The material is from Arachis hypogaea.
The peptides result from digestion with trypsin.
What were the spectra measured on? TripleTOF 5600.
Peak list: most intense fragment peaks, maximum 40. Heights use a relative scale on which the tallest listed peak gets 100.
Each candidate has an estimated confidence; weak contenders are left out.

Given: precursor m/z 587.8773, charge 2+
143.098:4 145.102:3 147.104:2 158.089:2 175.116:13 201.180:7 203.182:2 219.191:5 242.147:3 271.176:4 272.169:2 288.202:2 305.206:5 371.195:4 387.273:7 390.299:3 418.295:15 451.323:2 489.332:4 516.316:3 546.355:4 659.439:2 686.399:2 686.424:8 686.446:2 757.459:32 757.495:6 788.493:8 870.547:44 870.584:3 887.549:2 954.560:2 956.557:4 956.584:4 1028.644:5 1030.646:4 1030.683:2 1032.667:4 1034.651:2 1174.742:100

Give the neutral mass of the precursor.
The calculation (m/z − 1.00728) × 2 returns 1173.740 Da.

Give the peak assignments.
175.12 y1 +R
288.20 y2 +L
387.27 y3 +V
516.32 y4 +E
686.42 y6 +GL
757.46 y7 +A
418.30 b1 +(+304.21)-I
489.33 b2 +A
546.36 b3 +G
659.44 b4 +L
788.49 b5 +E
887.55 b6 +V
271.18 y2-NH3
390.30 a1
1174.74 precursor
371.20 internal-AGLE

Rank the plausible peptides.
(+304.21)-IAGLEVLR
Assignment confidence: 0.99

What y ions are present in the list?
y1, y2, y3, y4, y6 and y7.

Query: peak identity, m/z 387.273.
The peak at m/z 387.273 comes from y3, that is, the last 3 residues (VLR), charge 1+.

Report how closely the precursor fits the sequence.
theoretical_mz=587.8767; error=+1.1 ppm.

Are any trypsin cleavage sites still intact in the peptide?
Zero.